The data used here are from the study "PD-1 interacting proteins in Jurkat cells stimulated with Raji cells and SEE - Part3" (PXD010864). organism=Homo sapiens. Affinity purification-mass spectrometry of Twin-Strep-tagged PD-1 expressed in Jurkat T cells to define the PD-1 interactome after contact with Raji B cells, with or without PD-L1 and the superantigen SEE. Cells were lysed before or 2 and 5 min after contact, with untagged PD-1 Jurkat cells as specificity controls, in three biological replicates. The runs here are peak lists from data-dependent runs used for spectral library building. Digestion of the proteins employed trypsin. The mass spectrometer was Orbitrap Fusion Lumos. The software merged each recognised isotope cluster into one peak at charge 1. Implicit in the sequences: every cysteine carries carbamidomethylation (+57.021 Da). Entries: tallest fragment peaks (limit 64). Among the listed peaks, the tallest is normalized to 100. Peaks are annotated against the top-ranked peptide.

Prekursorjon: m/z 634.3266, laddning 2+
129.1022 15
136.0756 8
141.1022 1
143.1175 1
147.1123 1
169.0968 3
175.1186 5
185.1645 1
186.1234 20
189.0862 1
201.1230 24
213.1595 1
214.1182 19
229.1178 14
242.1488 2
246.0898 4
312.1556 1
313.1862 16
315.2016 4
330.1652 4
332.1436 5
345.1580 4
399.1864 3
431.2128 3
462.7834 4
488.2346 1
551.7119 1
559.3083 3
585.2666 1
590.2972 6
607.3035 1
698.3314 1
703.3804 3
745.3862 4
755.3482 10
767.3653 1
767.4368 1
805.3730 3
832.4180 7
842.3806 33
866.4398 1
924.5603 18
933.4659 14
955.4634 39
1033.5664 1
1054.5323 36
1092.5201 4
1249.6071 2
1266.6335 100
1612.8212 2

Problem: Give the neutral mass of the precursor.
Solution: 1266.639 Da, i.e. (m/z − 1.00728) × 2.

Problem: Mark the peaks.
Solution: {"y1 +R": 175.1186, "y6": 698.3314, "y7 +G": 755.3482, "y8 +S": 842.3806, "y9 +L": 955.4634, "y10 +V": 1054.5323, "b2 +NV": 214.1182, "b3 +V": 313.1862, "a2": 186.1234}

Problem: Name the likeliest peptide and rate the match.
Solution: NVVLSGGSTMFR
Confidence: confident, 99%

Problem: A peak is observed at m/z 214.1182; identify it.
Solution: Assignment for m/z 214.1182: b2, i.e. the first 2 residues (NV), charge 1+.

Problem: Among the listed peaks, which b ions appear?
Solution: b2 and b3.

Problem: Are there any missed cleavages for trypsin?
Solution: Count: 0.